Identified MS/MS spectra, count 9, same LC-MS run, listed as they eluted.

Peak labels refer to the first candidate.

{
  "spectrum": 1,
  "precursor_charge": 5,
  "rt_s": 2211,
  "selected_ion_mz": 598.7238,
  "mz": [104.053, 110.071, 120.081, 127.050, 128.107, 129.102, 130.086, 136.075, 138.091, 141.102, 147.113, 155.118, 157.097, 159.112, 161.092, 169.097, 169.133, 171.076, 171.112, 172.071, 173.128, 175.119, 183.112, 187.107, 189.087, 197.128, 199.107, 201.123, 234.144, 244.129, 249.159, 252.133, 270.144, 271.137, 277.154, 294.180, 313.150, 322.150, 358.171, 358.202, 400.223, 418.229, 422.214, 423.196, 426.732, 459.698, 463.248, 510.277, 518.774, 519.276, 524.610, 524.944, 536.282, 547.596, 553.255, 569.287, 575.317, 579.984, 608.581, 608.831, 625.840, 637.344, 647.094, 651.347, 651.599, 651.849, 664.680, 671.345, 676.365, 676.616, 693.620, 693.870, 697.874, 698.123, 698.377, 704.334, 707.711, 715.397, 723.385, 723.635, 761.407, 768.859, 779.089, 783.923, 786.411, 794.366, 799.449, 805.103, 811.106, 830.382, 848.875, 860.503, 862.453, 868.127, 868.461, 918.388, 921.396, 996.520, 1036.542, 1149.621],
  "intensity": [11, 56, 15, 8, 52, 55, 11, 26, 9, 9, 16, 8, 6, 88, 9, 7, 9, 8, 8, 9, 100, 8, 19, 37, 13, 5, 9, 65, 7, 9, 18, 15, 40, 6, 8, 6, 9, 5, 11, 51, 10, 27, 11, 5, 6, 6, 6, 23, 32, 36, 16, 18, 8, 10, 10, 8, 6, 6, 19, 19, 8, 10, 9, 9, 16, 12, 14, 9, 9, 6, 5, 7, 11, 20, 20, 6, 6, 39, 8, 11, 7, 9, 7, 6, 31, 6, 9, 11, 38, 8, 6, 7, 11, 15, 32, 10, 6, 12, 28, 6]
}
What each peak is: {"147.113": "y1", "234.144": "y2", "161.092": "y3^2+", "418.229": "y4", "519.276": "y5", "715.397": "y7", "358.202": "y7^2+", "426.732": "y8^2+", "1036.542": "y10", "518.774": "y10^2+", "1149.621": "y11", "575.317": "y11^2+", "625.840": "y12^2+", "463.248": "y13^3+", "786.411": "y15^2+", "524.610": "y15^3+", "996.520": "y19^2+", "664.680": "y19^3+", "811.106": "y23^3+", "868.127": "y25^3+", "201.123": "b2", "129.102": "y1-18", "130.086": "y1-17", "698.377": "y7-17", "183.112": "b2-18", "270.144": "b3-18", "651.347": "b13-17^2+", "173.128": "a2", "157.097": "internal-VG", "159.112": "internal-SV-28", "169.097": "internal-SV-18", "169.133": "internal-VP-28", "171.076": "internal-TS-18", "171.112": "internal-PT-28", "172.071": "internal-GN", "187.107": "internal-SV", "189.087": "internal-TS", "197.128": "internal-VP", "199.107": "internal-PT", "244.129": "internal-SVG", "313.150": "internal-NPT", "322.150": "internal-PHS", "358.171": "internal-SVGN", "423.196": "internal-PSHT", "536.282": "internal-PSHTL", "110.071": "immonium H", "524.944": "y15^3+ M+1", "651.849": "b13-17^2+ M+1", "868.461": "y25^3+ M+1"}
Assignment: VTSVGNPTIKPHSVPSHTLPSHPVTPSSK at M+1 (0.90)

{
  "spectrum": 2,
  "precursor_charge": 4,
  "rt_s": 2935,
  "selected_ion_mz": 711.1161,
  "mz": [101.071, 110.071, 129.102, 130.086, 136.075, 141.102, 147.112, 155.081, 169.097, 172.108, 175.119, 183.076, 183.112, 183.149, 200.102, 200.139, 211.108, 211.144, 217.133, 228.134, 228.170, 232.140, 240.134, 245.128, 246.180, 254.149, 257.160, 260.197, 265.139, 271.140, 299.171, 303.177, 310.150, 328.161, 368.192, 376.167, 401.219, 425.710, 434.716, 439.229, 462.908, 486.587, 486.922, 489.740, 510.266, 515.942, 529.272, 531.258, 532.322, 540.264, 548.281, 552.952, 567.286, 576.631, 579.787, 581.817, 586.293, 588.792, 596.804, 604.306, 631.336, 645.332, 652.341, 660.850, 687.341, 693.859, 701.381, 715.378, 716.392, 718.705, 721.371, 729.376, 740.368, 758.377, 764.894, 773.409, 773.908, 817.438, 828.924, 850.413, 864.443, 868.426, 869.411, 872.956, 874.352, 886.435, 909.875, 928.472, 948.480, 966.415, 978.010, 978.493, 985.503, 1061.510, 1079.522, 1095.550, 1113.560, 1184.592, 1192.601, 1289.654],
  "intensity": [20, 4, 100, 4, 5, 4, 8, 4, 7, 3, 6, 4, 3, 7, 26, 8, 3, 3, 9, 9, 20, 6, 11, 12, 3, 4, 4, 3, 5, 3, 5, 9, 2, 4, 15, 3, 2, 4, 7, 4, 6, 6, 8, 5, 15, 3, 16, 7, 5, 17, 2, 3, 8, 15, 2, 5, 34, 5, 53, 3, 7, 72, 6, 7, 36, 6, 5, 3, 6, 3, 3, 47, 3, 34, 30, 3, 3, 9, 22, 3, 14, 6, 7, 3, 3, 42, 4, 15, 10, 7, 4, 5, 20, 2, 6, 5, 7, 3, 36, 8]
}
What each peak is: {"175.119": "y1", "232.140": "y2", "303.177": "y3", "529.272": "y5", "265.139": "y5^2+", "586.293": "y6", "687.341": "y7", "758.377": "y8", "886.435": "y9", "985.503": "y10", "1113.560": "y11", "1184.592": "y12", "721.371": "b7", "850.413": "b8", "425.710": "b8^2+", "489.740": "b9^2+", "1079.522": "b10", "540.264": "b10^2+", "588.792": "b11^2+", "1289.654": "b12", "645.332": "b12^2+", "693.859": "b13^2+", "462.908": "b13^3+", "729.376": "b14^2+", "486.587": "b14^3+", "764.894": "b15^2+", "510.266": "b15^3+", "828.924": "b16^2+", "552.952": "b16^3+", "864.443": "b17^2+", "576.631": "b17^3+", "928.472": "b18^2+", "978.010": "b19^2+", "652.341": "b19^3+", "718.705": "b21^3+", "740.368": "y8-18", "868.426": "y9-18", "869.411": "y9-17", "434.716": "y9-18^2+", "1095.550": "y11-18", "548.281": "y11-18^2+", "872.956": "y18-17^2+", "567.286": "b6-17", "1061.510": "b10-18", "531.258": "b10-18^2+", "579.787": "b11-18^2+", "141.102": "internal-PA-28", "155.081": "internal-GP", "169.097": "internal-PA", "172.108": "internal-AQ-28", "183.149": "internal-PL-28", "200.102": "internal-AQ", "200.139": "internal-QV-28", "211.144": "internal-PL", "228.134": "internal-QV", "240.134": "internal-PAA", "271.140": "internal-AAQ", "299.171": "internal-AQV", "328.161": "internal-QAQ", "368.192": "internal-PAAQ", "439.229": "internal-PAAQA", "101.071": "immonium Q", "110.071": "immonium H", "486.922": "b14^3+ M+1"}
Assignment: RAEGLGHEQTPLPAAQAQVQATGPEAGR at M+1 (0.90)

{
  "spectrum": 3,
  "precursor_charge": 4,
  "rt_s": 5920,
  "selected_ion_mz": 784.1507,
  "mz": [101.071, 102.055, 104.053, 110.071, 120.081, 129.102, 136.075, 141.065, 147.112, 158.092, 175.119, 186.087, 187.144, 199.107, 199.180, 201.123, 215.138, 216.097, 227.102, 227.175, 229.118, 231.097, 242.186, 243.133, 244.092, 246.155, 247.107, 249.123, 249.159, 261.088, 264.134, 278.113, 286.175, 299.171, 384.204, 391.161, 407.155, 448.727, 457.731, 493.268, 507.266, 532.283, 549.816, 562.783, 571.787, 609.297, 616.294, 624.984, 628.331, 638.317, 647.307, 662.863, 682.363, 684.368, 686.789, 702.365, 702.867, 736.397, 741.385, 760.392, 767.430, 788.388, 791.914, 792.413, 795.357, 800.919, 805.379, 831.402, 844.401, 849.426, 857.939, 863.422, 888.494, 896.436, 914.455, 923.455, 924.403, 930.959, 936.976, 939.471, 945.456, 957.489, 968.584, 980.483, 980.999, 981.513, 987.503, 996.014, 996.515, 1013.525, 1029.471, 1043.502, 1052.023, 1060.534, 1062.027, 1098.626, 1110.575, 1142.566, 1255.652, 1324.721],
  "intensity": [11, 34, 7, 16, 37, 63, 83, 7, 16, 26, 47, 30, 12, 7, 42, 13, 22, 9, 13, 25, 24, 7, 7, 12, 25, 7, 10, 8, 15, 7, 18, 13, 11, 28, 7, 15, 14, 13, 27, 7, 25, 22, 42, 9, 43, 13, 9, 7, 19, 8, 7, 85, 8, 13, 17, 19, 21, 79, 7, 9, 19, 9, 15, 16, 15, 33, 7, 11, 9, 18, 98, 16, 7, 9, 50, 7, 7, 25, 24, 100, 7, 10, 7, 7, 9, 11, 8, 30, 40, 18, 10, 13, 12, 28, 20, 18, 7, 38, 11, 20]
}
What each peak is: {"175.119": "y1", "532.283": "y4", "647.307": "y5", "760.392": "y6", "888.494": "y7", "1098.626": "y9", "549.816": "y9^2+", "1324.721": "y11", "662.863": "y11^2+", "736.397": "y12^2+", "800.919": "y13^2+", "857.939": "y14^2+", "939.471": "y15^2+", "996.014": "y16^2+", "1060.534": "y17^2+", "186.087": "b2", "299.171": "b3", "684.368": "b6", "914.455": "b8", "457.731": "b8^2+", "1013.525": "b9", "507.266": "b9^2+", "1142.566": "b10", "571.787": "b10^2+", "1255.652": "b11", "628.331": "b11^2+", "831.402": "b14^2+", "791.914": "y13-18^2+", "849.426": "y14-17^2+", "930.959": "y15-17^2+", "987.503": "y16-17^2+", "1052.023": "y17-17^2+", "384.204": "b7-18^2+", "448.727": "b8-18^2+", "562.783": "b10-18^2+", "158.092": "a2", "199.107": "internal-PE-28", "201.123": "internal-EV-28", "215.138": "internal-EL-28", "216.097": "internal-NE-28", "227.102": "internal-PE", "229.118": "internal-EV", "231.097": "internal-ET", "242.186": "internal-LK", "243.133": "internal-EL", "244.092": "internal-NE", "278.113": "internal-YN", "391.161": "internal-NEF", "407.155": "internal-YNE", "101.071": "immonium Q", "102.055": "immonium E", "120.081": "immonium F", "136.075": "immonium Y", "792.413": "y13-18^2+ M+1", "996.515": "y16^2+ M+1"}
Assignment: NALKQETEVELYNEFPEPIKLDKNDR at M+1 (0.90)

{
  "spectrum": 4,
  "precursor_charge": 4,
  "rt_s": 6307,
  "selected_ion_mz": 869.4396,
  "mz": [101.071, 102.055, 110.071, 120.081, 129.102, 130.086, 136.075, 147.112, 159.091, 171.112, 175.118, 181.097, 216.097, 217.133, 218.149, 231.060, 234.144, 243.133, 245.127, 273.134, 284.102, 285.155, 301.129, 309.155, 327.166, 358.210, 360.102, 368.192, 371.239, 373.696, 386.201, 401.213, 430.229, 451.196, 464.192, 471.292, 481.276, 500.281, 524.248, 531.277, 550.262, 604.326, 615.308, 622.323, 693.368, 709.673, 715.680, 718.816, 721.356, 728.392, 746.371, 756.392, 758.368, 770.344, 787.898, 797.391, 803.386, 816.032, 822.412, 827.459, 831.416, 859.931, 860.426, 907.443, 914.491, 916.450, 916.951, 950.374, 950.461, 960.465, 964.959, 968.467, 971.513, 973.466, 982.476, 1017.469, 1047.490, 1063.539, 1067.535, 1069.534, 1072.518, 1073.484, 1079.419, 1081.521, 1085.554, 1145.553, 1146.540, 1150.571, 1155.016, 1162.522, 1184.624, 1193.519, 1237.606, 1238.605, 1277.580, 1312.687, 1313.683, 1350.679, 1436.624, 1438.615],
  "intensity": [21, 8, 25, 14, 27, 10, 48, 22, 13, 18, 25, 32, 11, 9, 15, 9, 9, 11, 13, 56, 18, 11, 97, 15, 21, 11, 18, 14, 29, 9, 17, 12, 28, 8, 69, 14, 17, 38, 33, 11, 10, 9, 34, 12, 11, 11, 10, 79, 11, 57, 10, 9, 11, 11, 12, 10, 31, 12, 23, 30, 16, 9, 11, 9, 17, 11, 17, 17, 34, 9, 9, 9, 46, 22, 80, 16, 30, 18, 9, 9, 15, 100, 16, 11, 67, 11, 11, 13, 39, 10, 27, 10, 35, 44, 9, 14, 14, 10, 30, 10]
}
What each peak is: {"175.118": "y1", "371.239": "y3", "500.281": "y4", "615.308": "y5", "728.392": "y6", "827.459": "y7", "914.491": "y8", "971.513": "y9", "1085.554": "y10", "1184.624": "y11", "1312.687": "y12", "243.133": "b2", "622.323": "b5", "950.461": "b8", "1063.539": "b9", "1313.683": "b11", "787.898": "b13^2+", "831.416": "b14^2+", "982.476": "b17^2+", "1081.521": "b19^2+", "721.356": "b19^3+", "1145.553": "b20^2+", "822.412": "b14-18^2+", "916.450": "b16-18^2+", "973.466": "b17-18^2+", "1072.518": "b19-18^2+", "309.155": "internal-PTQ-18", "327.166": "internal-PTQ", "101.071": "immonium Q", "102.055": "immonium E", "110.071": "immonium H", "120.081": "immonium F", "916.951": "b16-18^2+ M+1"}
Assignment: IEIHEQEAILHNFSSTNPTQVNGSVIDEPVR at M+1 (0.90)

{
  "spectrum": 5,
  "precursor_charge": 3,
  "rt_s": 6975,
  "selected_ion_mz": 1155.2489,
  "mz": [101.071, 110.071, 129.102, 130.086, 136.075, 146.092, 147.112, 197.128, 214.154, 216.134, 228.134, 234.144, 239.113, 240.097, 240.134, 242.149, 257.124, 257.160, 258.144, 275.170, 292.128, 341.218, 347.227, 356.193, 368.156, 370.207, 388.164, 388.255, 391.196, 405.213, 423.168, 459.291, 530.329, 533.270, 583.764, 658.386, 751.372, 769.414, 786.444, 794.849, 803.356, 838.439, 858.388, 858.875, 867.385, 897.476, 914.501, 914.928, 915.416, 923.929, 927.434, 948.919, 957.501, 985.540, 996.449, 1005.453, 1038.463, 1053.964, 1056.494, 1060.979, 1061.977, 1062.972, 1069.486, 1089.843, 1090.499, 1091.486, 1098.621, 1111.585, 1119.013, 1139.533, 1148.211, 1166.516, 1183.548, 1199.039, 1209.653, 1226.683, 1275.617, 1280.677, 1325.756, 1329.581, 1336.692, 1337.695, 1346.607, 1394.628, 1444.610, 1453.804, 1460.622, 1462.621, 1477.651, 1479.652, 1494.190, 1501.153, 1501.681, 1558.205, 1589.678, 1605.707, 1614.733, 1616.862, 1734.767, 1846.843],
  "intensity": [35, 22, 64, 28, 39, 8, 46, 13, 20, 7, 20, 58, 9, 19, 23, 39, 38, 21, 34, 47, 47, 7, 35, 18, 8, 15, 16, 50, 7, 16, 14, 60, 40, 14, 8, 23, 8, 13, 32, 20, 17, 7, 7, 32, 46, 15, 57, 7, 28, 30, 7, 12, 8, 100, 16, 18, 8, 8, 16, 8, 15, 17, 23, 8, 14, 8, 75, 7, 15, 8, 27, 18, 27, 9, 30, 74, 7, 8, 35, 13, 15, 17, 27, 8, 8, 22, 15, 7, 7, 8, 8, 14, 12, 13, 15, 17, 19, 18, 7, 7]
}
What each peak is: {"147.112": "y1", "275.170": "y2", "388.255": "y3", "459.291": "y4", "530.329": "y5", "658.386": "y6", "786.444": "y7", "914.501": "y8", "985.540": "y9", "1098.621": "y10", "1226.683": "y11", "1325.756": "y12", "1453.804": "y13", "1616.862": "y14", "242.149": "b2", "370.207": "b3", "927.434": "b7", "1183.548": "b9", "1346.607": "b10", "1477.651": "b11", "1605.707": "b12", "803.356": "b12^2+", "867.385": "b13^2+", "1846.843": "b14", "923.929": "b14^2+", "1005.453": "b15^2+", "1069.486": "b16^2+", "1119.013": "b17^2+", "129.102": "y1-18", "130.086": "y1-17", "257.160": "y2-18", "258.144": "y2-17", "769.414": "y7-17", "897.476": "y8-17", "1209.653": "y11-17", "1038.463": "b8-17", "1166.516": "b9-17", "583.764": "b9-17^2+", "1329.581": "b10-17", "1460.622": "b11-17", "794.849": "b12-17^2+", "858.388": "b13-18^2+", "858.875": "b13-17^2+", "914.928": "b14-18^2+", "915.416": "b14-17^2+", "996.449": "b15-18^2+", "1060.979": "b16-17^2+", "1494.190": "b24-17^2+", "101.071": "a1", "214.154": "a2", "228.134": "internal-QV", "257.124": "internal-QQ", "292.128": "internal-YQ", "341.218": "internal-VQL", "356.193": "internal-QVQ", "388.164": "internal-MQQ", "391.196": "internal-YQV", "405.213": "internal-QLY", "423.168": "internal-QYM", "533.270": "internal-QQLY", "110.071": "immonium H", "136.075": "immonium Y"}
Assignment: QLQEQHYQQYMQQLYQVQLAQQQAALQK at M+1 (0.90)

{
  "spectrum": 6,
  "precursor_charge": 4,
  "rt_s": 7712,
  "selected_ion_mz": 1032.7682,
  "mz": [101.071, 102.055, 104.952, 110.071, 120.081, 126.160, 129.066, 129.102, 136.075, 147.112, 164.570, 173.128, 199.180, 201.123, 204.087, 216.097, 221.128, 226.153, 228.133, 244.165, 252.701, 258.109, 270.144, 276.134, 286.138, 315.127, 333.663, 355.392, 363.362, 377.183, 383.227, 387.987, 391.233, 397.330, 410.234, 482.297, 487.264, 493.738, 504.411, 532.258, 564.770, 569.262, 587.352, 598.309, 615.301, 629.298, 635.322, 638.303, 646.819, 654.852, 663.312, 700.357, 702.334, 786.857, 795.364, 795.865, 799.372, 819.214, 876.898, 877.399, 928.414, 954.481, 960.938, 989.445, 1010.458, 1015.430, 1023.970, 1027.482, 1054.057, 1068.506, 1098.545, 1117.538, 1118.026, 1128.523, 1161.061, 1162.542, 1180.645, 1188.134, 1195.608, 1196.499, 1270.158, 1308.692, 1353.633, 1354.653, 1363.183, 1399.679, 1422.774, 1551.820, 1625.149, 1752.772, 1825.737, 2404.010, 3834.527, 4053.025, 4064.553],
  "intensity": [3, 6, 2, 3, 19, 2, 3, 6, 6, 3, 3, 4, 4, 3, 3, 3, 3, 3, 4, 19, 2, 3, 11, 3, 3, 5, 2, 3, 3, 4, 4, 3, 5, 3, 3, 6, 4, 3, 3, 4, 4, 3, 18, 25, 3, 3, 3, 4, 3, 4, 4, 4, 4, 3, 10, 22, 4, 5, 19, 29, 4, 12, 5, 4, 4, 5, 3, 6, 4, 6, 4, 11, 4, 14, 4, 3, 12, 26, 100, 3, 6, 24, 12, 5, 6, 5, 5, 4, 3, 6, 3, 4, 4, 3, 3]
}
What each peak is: {"147.112": "y1", "244.165": "y2", "391.233": "y3", "587.352": "y5", "1098.545": "y10", "1195.608": "y11", "598.309": "y11^2+", "1308.692": "y12", "654.852": "y12^2+", "1188.134": "y23^2+", "569.262": "b5", "799.372": "b7", "928.414": "b8", "1027.482": "b9", "1128.523": "b10", "564.770": "b10^2+", "638.303": "b11^2+", "702.334": "b12^2+", "795.364": "b14^2+", "1752.772": "b15", "876.898": "b15^2+", "960.938": "b17^2+", "1117.538": "b20^2+", "1161.061": "b21^2+", "1353.633": "b25^2+", "129.102": "y1-18", "226.153": "y2-18", "276.134": "b5-18^2+", "1010.458": "b9-17", "629.298": "b11-18^2+", "786.857": "b14-17^2+", "129.066": "internal-GA", "173.128": "internal-VT-28", "201.123": "internal-VT", "216.097": "internal-SQ", "258.109": "internal-GAE", "270.144": "internal-PAT", "315.127": "internal-QGE", "377.183": "internal-TFQ", "383.227": "internal-PATL", "482.297": "internal-PATLV", "101.071": "immonium Q", "102.055": "immonium E", "110.071": "immonium H", "120.081": "immonium F", "136.075": "immonium Y", "795.865": "b14^2+ M+1", "877.399": "b15^2+ M+1"}
Assignment: SSEHKVMEVTFQGEYPATLVSQGAEIIPSGTEHPVFPK at M+1 (0.90)

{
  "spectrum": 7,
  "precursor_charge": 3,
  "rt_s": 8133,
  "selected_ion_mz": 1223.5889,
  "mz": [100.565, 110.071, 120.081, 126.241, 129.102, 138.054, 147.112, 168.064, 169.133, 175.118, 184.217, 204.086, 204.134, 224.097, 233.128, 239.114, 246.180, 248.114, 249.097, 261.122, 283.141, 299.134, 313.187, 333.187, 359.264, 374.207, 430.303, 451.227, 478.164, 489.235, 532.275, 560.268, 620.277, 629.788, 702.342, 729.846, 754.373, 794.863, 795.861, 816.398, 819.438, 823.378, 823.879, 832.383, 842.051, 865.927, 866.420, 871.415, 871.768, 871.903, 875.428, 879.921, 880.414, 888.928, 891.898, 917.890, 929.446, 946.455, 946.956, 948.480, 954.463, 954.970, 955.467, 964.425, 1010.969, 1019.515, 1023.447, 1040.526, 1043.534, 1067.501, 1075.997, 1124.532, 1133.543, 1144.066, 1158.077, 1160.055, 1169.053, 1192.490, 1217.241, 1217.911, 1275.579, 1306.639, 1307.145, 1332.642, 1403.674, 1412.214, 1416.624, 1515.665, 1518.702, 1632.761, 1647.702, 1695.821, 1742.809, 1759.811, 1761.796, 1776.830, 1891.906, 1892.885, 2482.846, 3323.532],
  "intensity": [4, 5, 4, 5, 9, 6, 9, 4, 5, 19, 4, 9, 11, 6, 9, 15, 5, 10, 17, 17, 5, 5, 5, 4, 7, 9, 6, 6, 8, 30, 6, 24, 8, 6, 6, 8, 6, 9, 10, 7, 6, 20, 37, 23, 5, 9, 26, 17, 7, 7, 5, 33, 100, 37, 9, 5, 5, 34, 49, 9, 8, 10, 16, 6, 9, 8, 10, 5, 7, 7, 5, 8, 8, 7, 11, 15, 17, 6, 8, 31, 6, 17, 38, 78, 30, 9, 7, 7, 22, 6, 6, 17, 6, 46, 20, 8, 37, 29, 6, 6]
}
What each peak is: {"147.112": "y1", "246.180": "y2", "359.264": "y3", "430.303": "y4", "819.438": "y8", "948.480": "y9", "1019.515": "y10", "1332.642": "y13", "1403.674": "y14", "702.342": "y14^2+", "1518.702": "y15", "816.398": "y16^2+", "1891.906": "y18", "946.455": "y18^2+", "1275.579": "b10", "832.383": "b14^2+", "1776.830": "b15", "888.928": "b15^2+", "129.102": "y1-18", "248.114": "b2-18", "249.097": "b2-17", "478.164": "b4-17", "629.788": "b10-17^2+", "729.846": "b12-17^2+", "794.863": "b13-18^2+", "823.378": "b14-18^2+", "823.879": "b14-17^2+", "1759.811": "b15-17", "879.921": "b15-18^2+", "880.414": "b15-17^2+", "1124.532": "b19-17^2+", "1217.241": "precursor-18^3+", "233.128": "internal-PY-28", "261.122": "internal-PY", "374.207": "internal-IPY", "489.235": "internal-PYLD", "560.268": "internal-PYLDA", "110.071": "immonium H", "946.956": "y18^2+ M+1"}
Assignment: QHNDEC[Carbamidomethyl]KHLLSLMGIPYLDAPSEAEASC[Carbamidomethyl]AALVK at M+1 (0.90)

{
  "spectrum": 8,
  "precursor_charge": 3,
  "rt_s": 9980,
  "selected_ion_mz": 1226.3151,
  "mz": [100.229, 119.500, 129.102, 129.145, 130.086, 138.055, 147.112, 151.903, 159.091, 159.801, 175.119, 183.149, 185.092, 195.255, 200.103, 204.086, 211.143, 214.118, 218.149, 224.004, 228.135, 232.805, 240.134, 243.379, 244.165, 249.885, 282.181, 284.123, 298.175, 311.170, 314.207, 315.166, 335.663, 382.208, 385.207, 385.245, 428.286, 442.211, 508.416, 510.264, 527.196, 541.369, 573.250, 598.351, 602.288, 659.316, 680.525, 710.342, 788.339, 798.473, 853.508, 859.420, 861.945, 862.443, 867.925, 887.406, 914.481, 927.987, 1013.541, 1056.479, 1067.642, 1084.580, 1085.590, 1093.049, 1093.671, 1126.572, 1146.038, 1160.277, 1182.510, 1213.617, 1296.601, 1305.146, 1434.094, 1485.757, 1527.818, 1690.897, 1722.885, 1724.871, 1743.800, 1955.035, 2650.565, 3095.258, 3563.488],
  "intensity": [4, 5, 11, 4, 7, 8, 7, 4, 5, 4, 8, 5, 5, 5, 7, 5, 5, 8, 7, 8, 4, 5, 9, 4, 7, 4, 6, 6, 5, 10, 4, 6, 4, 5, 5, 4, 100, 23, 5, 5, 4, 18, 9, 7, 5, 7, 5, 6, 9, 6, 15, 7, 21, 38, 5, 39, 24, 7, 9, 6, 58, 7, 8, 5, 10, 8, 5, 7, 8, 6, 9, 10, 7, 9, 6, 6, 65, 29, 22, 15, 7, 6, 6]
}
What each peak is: {"147.112": "y1", "218.149": "y2", "428.286": "y4", "541.369": "y5", "914.481": "y8", "1013.541": "y9", "1084.580": "y10", "1213.617": "y11", "1722.885": "y17", "861.945": "y17^2+", "1305.146": "y27^2+", "798.473": "b7", "1067.642": "b10", "927.987": "b19^2+", "129.102": "y1-18", "130.086": "y1-17", "314.207": "y3-17", "214.118": "internal-GGV", "228.135": "internal-GAV", "240.134": "internal-PAA", "282.181": "internal-PIA", "311.170": "internal-PAAA", "315.166": "internal-SGAV", "382.208": "internal-PAAAA", "385.207": "internal-DVGL", "442.211": "internal-PMGGV", "510.264": "internal-PAAAAQ", "573.250": "internal-PMGGVM", "862.443": "y17^2+ M+1", "1085.590": "y10 M+1"}
Assignment: TLKIQDVGLVPMGGVMSGAVPAAAAQEAVEEDIPIAK at M+1 (0.90)

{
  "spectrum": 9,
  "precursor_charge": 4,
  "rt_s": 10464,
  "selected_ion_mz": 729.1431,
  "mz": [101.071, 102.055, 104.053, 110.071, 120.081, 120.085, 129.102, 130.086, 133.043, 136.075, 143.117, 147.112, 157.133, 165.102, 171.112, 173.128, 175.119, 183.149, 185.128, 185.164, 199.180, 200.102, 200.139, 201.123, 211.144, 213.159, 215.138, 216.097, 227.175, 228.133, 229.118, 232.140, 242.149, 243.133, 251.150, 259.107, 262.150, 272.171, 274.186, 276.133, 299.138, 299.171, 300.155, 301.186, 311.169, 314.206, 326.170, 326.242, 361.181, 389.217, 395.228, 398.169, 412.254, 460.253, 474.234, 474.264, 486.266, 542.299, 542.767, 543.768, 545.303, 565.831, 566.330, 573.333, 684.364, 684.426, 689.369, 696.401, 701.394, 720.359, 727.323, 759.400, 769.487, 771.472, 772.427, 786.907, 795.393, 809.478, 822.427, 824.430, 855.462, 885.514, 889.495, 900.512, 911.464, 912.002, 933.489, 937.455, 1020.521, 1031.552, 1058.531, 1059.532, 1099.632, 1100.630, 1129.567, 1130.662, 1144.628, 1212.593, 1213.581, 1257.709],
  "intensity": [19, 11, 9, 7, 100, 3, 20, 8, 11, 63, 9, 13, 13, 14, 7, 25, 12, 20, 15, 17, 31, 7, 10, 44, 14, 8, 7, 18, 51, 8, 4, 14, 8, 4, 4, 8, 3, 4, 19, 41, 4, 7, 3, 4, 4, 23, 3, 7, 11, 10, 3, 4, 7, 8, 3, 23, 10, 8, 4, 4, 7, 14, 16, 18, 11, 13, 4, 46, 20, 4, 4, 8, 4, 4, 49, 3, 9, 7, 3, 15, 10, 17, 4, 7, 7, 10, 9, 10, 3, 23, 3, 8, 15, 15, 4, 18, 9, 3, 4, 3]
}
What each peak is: {"175.119": "y1", "232.140": "y2", "361.181": "y3", "474.264": "y4", "573.333": "y5", "701.394": "y6", "772.427": "y7", "885.514": "y8", "276.133": "b2", "389.217": "b3", "460.253": "b4", "759.400": "b7", "684.364": "y6-17", "259.107": "b2-17", "542.299": "b5-17", "855.462": "b8-17", "299.171": "internal-QGL", "300.155": "internal-AVE", "412.254": "internal-QLAV", "101.071": "immonium Q", "102.055": "immonium E", "120.081": "immonium F"}
Assignment: FQLAVEALEQEKQGLQSQIAQVLEGR at M+1 (0.90)

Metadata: Sampled organism(s): Homo sapiens. Experimental condition: method: strong cation exchange fractionation; extract: strong cation exchange peptide fraction; fraction: SCX fraction X. Enzyme used for proteolysis: trypsin. The peptide ions were fragmented by HCD.